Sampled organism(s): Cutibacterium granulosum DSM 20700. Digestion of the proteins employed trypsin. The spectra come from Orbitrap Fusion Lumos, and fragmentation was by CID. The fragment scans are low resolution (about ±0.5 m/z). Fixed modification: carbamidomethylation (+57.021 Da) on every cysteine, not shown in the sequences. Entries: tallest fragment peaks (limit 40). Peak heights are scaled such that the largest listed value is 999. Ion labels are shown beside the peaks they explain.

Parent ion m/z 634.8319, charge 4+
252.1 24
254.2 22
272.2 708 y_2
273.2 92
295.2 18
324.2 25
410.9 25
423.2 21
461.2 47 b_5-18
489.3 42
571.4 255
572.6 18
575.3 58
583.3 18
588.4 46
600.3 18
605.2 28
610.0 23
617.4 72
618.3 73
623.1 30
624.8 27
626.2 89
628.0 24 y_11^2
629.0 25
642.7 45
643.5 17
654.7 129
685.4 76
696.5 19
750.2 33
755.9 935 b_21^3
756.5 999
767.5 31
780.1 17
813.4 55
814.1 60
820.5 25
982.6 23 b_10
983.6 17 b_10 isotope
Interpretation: RPAPGAYGPDYHGPRPIHLPDPR (prob. 0.80)